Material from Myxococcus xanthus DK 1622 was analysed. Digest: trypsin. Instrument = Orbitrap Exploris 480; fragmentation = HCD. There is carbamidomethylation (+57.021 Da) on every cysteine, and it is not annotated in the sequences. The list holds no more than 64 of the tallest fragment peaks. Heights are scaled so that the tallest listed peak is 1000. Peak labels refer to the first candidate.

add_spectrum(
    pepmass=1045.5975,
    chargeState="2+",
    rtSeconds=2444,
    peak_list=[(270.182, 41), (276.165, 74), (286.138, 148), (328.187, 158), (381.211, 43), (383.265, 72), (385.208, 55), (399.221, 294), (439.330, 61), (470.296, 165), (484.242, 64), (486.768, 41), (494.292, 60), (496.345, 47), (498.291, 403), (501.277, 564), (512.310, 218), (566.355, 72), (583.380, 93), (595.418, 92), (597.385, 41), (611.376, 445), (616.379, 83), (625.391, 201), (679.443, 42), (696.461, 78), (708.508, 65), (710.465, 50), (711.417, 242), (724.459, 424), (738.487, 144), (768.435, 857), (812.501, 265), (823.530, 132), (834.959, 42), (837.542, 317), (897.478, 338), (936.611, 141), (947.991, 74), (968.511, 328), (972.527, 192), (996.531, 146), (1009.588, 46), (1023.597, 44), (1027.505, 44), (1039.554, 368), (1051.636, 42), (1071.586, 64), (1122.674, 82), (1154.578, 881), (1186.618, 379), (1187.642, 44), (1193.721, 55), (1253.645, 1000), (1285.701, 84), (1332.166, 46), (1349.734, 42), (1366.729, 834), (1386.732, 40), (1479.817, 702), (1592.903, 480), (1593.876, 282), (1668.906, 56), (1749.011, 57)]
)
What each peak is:
276.165  y_2+
501.277  y_4+
711.417  y_6+
768.435  y_7+
897.478  y_8+
968.511  y_9+
1039.554  y_10+
1154.578  y_11+
1253.645  y_12+
1366.729  y_13+
1479.817  y_14+
1592.903  y_15+
399.221  b_4+
498.291  b_5+
611.376  b_6+
724.459  b_7+
837.542  b_8+
936.611  b_9+
1051.636  b_10+
1122.674  b_11+
1193.721  b_12+
381.211  b_4-H2O+
470.296  a_5+
583.380  a_6+
696.461  a_7+
270.182  int. GVI
286.138  int. VEG
383.265  int. GVIL
385.208  int. VEGV
439.330  int. VILL
Proposed sequence: LVEGVILLVDAAEGPLPQTR - very high, 99%
PTMs: none | Molecular formula: C94H160N24O29 | Theoretical neutral mass: 2089.1783 Da | Protein: Large ribosomal subunit assembly factor BipA (typA, Q1D6Z7) | Protein positions: 93-112 | Observed mass: 2089.180 Da | Order taken from the database: L1-G4, P15-L16, P17-Q18, T19-R20
Probable co-eluting peptide: IDVFPGSELNSNYSLNTVDVCPVGALLSR (3+, m/z 1046.19): b_3+ 328.187, y_6+ 616.379, y_8+ 812.501, y_9+ 972.527, y_11+ 1186.618, y_13+ 1386.732